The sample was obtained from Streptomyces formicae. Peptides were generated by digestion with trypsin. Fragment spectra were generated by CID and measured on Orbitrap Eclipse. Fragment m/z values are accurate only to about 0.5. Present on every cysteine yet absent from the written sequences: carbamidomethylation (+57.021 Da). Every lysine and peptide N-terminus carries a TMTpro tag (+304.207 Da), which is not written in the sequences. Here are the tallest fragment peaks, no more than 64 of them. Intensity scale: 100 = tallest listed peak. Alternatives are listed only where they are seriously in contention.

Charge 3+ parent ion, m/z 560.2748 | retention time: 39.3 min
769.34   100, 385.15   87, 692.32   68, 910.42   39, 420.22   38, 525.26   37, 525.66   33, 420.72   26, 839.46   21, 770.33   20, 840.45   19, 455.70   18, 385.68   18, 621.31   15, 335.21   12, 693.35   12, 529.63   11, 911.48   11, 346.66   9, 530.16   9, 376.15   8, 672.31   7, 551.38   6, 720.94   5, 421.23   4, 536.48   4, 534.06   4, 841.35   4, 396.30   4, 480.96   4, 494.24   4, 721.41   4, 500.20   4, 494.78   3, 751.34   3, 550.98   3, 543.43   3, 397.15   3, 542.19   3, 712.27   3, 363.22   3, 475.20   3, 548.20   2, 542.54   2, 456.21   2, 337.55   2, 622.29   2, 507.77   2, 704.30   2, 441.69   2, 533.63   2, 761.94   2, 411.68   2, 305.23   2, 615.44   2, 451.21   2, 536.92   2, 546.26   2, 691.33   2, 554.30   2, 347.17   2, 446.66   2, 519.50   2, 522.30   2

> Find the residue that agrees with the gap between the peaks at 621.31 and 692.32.
They sit 71.01 apart, and that matches alanine (A) (residue mass 71.04).

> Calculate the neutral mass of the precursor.
Taking the proton mass 1.00728 off the m/z and then multiplying by 3 gives 1677.803 Da.

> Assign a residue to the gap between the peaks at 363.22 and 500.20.
Gap 136.98: histidine (H), residue mass 137.06.

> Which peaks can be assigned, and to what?
363.22: y3 +TSR
500.20: y4 +H
672.31: y6 +GD
769.34: y7 +P
385.15: y7^2
420.72: y8^2 +A
494.24: y9^2 +F
529.63: y10^2 +A
621.31: b4
692.32: b5 +A
346.66: b5^2
839.46: b6 +F
910.42: b7 +A
455.70: b7^2
751.34: y7-H2O
622.29: b4 M+1
693.35: b5 M+1
770.33: y7 M+1
911.48: b7 M+1

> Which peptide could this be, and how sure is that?
SGGDAFAPGDHTSR (99%)

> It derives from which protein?
DUF8094 domain-containing protein (KY5_2277, A0A291Q727), residues 201 to 214.

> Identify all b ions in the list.
b4, b5, b6 and b7.

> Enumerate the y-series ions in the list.
y3, y4, y6, y7, y8, y9 and y10.